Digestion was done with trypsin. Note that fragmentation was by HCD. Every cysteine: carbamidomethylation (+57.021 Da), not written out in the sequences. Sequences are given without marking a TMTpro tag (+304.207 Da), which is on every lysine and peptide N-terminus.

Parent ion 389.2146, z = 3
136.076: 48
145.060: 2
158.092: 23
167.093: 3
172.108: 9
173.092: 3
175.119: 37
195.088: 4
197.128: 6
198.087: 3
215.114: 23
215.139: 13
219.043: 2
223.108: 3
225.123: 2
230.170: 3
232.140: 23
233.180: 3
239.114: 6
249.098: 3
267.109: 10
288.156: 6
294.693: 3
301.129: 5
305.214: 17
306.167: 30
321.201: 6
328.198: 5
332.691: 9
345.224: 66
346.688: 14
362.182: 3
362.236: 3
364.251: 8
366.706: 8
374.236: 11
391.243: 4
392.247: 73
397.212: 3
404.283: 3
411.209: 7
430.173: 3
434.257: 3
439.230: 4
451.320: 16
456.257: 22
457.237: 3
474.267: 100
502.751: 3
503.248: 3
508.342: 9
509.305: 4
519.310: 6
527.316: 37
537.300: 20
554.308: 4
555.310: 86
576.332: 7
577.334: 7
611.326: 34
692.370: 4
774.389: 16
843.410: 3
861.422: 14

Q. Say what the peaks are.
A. 175.119 y1 +R, 232.140 y2 +G, 345.224 y3 +I, 474.267 y4 +E, 611.326 y5 +H, 306.167 y5(2+), 774.389 y6 +Y, 392.247 b1 +S, 555.310 b2 +Y, 692.370 b3 +H, 346.688 b3(2+), 411.209 b4(2+) +E, 158.092 y1-NH3, 215.114 y2-NH3, 328.198 y3-NH3, 456.257 y4-H2O, 457.237 y4-NH3, 537.300 b2-H2O, 364.251 a1, 527.316 a2, 239.114 int. HE-CO, 249.098 int. HE-H2O, 267.109 int. HE, 301.129 int. YH, 430.173 int. YHE, 136.076 immonium Y, 305.214 whole tag

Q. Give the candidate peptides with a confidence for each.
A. SYHEIGR
Probability: 0.99

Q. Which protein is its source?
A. Electrogenic sodium bicarbonate cotransporter 1 (Slc4a4, O88343), residues 336 to 342.

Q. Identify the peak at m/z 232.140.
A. Ion: y2. m/z: 232.140. Corresponds to the last 2 residues (GR), charge 1+.